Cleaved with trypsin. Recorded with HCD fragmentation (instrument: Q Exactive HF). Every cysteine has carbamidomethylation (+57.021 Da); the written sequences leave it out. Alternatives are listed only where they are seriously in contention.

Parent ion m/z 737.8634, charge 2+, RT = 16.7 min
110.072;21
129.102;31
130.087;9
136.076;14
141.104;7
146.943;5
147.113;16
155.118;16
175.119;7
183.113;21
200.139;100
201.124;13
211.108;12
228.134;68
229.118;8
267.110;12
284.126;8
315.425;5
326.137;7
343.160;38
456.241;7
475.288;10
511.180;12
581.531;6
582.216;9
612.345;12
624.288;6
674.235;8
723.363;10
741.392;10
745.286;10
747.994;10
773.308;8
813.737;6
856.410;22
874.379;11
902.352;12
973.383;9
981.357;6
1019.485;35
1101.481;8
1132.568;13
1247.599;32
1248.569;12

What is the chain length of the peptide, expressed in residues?
Length: 12 residues.

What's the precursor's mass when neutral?
1473.712 Da = 2 × (m/z − 1.00728).

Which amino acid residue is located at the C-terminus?
It is lysine (K).

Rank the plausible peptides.
NLDLYDEHEAKK (confident, 99%)

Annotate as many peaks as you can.
a2 (200.139) | b2 (228.134) | b3 (343.160) | y8 (1019.485) | y10 (1247.599) | y1-H2O (129.102) | y7 (856.410) | Imm-H (110.072) | y1 (147.113) | Imm-Y (136.076) | y9 (1132.568) | internal LD-CO (201.124) | y5 (612.345) | b2-NH3 (211.108) | internal EH (267.110) | internal DEHE (511.180) | y6 (741.392) | y4 (475.288) | y1-NH3 (130.087) | internal LD (229.118) | b4 (456.241) | b3-NH3 (326.137) | y10++ (624.288)

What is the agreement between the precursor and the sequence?
m/z (calc) = 737.8623; error = +1.5 ppm.